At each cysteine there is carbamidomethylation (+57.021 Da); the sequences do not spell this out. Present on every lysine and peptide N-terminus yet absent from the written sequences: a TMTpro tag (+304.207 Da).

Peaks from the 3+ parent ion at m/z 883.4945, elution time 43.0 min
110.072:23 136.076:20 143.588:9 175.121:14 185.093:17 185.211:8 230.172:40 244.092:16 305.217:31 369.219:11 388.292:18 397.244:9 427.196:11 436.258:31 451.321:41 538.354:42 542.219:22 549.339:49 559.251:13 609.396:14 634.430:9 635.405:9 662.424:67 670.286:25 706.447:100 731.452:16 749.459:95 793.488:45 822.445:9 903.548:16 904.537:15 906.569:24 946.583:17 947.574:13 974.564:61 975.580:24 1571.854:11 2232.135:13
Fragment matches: 451.321 -> y1, 538.354 -> y2, 609.396 -> y3, 706.447 -> y4, 793.488 -> y5, 397.244 -> y5++, 906.569 -> y6, 436.258 -> b1, 549.339 -> b2, 662.424 -> b3, 749.459 -> b4, 903.548 -> b6, 974.564 -> b7, 731.452 -> b4-H2O, 634.430 -> a3, 946.583 -> a7, 185.093 -> int SP, 244.092 -> int QD, 427.196 -> int PSGGQ, 305.217 -> intact tag
Shortlist:
- MLLSPGAPSGGQDQVLSPASK, high
Modified residues: only the fixed ones; Chemical formula: C103[13C]14H196N26[15N]4O36S; Calculated mass: 2647.4500 Da; Precursor error: +4.4 ppm; Bonds covered: 12 of 20; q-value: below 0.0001

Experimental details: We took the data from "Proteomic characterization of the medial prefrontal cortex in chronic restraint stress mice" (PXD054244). The specimen is from Mus musculus. Protease used: trypsin. MS/MS acquired on Orbitrap Fusion Lumos.